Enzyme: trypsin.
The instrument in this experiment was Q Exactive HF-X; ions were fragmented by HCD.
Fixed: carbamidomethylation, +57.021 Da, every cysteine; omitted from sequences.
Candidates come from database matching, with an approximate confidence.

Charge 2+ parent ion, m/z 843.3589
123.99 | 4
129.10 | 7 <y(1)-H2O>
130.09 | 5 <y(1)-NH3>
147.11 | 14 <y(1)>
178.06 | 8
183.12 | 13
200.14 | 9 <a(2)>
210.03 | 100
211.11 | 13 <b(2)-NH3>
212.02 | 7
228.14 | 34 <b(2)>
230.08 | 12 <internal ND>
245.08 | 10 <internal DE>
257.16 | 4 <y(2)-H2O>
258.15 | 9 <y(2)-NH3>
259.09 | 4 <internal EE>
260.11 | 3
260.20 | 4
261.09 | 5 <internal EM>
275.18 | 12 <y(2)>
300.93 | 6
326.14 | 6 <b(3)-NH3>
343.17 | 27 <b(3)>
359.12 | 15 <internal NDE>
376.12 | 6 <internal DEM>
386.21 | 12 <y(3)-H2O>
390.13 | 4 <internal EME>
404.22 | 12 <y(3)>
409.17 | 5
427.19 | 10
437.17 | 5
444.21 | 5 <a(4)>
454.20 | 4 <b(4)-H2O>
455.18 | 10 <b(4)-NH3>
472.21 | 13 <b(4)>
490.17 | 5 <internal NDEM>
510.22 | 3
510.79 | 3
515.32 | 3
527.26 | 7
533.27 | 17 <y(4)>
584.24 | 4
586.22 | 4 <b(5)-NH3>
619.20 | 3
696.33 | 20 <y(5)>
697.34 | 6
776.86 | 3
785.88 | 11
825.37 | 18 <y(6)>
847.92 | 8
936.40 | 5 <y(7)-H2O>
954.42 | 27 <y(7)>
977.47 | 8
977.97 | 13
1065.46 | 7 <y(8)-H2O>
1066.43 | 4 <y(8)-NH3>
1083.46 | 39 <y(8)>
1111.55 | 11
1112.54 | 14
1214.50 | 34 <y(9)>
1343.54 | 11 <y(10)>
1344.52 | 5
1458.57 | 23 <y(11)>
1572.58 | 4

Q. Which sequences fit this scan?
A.
1) LNDEMEEEYEEQK (confidence 0.99)

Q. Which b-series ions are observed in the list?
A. b2, b3 and b4.